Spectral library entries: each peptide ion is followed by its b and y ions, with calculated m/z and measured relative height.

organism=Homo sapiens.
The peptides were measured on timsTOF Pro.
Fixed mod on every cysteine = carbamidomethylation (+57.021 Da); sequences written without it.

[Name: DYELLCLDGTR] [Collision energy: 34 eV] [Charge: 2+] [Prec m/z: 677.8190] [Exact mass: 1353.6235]
mass/charge int annotation
279.098 10 b(2)
333.188 15 y(3)
408.140 59 b(3)
448.215 15 y(4)
521.224 16 b(4)
561.299 21 y(5)
634.308 6 b(5)
721.330 100 y(6)
794.339 9 b(6)
834.414 72 y(7)
947.498 38 y(8)
1022.450 4 b(8)
1076.541 15 y(9)
1079.471 4 b(9)
$$$$

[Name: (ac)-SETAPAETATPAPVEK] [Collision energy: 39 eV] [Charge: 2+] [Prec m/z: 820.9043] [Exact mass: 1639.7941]
mass/charge int annotation
259.092 24 b(2)
276.155 21 y(2)
360.140 19 b(3)
431.177 30 b(4)
472.277 21 y(4)
528.230 16 b(5)
543.314 16 y(5)
640.366 100 y(6)
728.310 23 b(7)
741.414 49 y(7)
812.451 32 y(8)
829.357 11 b(8)
900.395 6 b(9)
913.499 49 y(9)
1001.442 20 b(10)
1042.542 18 y(10)
1113.579 16 y(11)
1210.631 65 y(12)
1281.668 23 y(13)
$$$$

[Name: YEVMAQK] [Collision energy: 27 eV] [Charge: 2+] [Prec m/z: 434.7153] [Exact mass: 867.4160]
mass/charge int annotation
275.171 13 y(2)
293.113 28 b(2)
346.208 57 y(3)
392.182 10 b(3)
477.249 18 y(4)
523.222 4 b(4)
576.317 100 y(5)
594.259 8 b(5)
705.360 51 y(6)
722.318 8 b(6)
$$$$

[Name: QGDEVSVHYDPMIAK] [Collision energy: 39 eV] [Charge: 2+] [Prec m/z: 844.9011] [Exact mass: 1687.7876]
mass/charge int annotation
331.234 38 y(3)
430.157 58 b(4)
559.327 100 y(5)
674.354 26 y(6)
715.326 43 b(7)
837.417 49 y(7)
852.385 29 b(8)
974.476 54 y(8)
1015.448 23 b(9)
1130.475 24 b(10)
1160.577 25 y(10)
1259.645 32 y(11)
1358.568 26 b(12)
1542.689 10 b(14)
$$$$

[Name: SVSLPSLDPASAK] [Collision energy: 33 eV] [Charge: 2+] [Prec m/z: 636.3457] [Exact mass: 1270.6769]
mass/charge int annotation
274.140 44 b(3)
305.182 42 y(3)
387.224 33 b(4)
473.272 47 y(5)
484.277 27 b(5)
588.299 34 y(6)
684.393 18 b(7)
701.383 20 y(7)
788.415 32 y(8)
885.468 100 y(9)
998.552 37 y(10)
1085.584 16 y(11)
$$$$

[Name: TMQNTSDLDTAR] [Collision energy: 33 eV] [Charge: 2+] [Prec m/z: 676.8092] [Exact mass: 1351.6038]
mass/charge int annotation
233.095 25 b(2)
347.204 34 y(3)
361.154 30 b(3)
462.231 47 y(4)
475.197 33 b(4)
575.315 40 y(5)
690.342 43 y(6)
777.374 47 y(7)
778.304 25 b(7)
878.421 100 y(8)
992.464 45 y(9)
1006.415 12 b(9)
1120.523 58 y(10)
$$$$

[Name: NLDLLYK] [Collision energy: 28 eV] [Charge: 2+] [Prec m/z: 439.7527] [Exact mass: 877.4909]
mass/charge int annotation
228.134 57 b(2)
310.176 100 y(2)
423.260 74 y(3)
536.344 67 y(4)
651.371 81 y(5)
764.455 63 y(6)
$$$$

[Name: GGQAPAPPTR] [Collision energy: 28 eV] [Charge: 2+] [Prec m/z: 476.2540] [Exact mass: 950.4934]
mass/charge int annotation
243.109 18 b(3)
314.146 15 b(4)
373.219 10 y(3)
411.199 8 b(5)
470.272 30 y(4)
482.236 9 b(6)
541.309 6 y(5)
638.362 100 y(6)
709.399 22 y(7)
$$$$

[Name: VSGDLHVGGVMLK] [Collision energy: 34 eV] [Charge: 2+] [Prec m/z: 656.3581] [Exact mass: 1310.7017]
mass/charge int annotation
490.306 69 y(4)
547.327 100 y(5)
609.299 40 b(6)
703.417 33 y(7)
708.367 10 b(7)
822.410 68 b(9)
840.476 69 y(8)
921.479 44 b(10)
$$$$

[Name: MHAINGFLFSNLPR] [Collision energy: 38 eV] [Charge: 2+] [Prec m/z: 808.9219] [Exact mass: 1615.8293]
mass/charge int annotation
269.107 62 b(2)
340.144 93 b(3)
453.228 71 b(4)
586.331 69 y(5)
733.399 100 y(6)
771.361 60 b(7)
846.483 94 y(7)
993.552 57 y(8)
1050.573 48 y(9)
$$$$

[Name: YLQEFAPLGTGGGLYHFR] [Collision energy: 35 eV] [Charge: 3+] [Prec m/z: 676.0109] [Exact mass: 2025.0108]
mass/charge int annotation
322.187 35 y(2)
368.200 49 y(5)++
396.711 38 y(6)++
405.213 26 b(3)
425.222 71 y(7)++
459.246 47 y(3)
504.257 39 y(9)++
532.767 56 y(10)++
534.256 44 b(4)
589.309 41 y(11)++
622.310 61 y(4)
637.836 97 y(12)++
673.354 56 y(13)++
735.394 17 y(5)
746.888 44 y(14)++
752.361 85 b(6)
792.415 29 y(6)
811.410 28 y(15)++
849.414 57 b(7)
849.437 100 y(7)
875.439 27 y(16)++
906.458 56 y(8)
1007.506 51 y(9)
1019.520 26 b(9)
1064.527 85 y(10)
1177.589 31 b(11)
1177.611 23 y(11)
1274.664 40 y(12)
1492.770 10 y(14)
$$$$

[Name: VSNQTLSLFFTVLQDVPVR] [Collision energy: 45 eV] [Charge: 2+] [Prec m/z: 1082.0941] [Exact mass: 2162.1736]
mass/charge int annotation
371.240 76 y(3)
429.209 38 b(4)
470.309 71 y(4)
530.257 100 b(5)
585.336 62 y(5)
643.341 53 b(6)
713.394 68 y(6)
826.478 82 y(7)
843.457 37 b(8)
925.547 19 y(8)
990.525 44 b(9)
1026.594 35 y(9)
1173.663 45 y(10)
1320.731 47 y(11)
1520.847 52 y(13)
$$$$

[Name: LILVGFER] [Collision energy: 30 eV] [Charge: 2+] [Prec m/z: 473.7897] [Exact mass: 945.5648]
mass/charge int annotation
227.175 30 b(2)
340.259 32 b(3)
439.328 23 b(4)
508.251 59 y(4)
607.320 87 y(5)
720.404 100 y(6)
833.488 20 y(7)
$$$$

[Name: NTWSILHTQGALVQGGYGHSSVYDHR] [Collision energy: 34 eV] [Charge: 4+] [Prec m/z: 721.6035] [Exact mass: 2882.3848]
mass/charge int annotation
312.178 35 y(2)
402.177 32 b(3)
427.205 25 y(3)
529.244 31 y(9)++
590.268 18 y(4)
610.776 28 y(10)++
639.286 70 y(11)++
667.797 50 y(12)++
689.337 25 y(5)
731.827 33 y(13)++
776.369 37 y(6)
781.361 100 y(14)++
837.903 39 y(15)++
863.401 58 y(7)
873.421 48 y(16)++
901.932 56 y(17)++
965.961 56 y(18)++
1000.460 47 y(8)
1016.485 46 y(19)++
1057.481 19 y(9)
1085.015 24 y(20)++
1277.566 21 y(11)
1334.587 7 y(12)
$$$$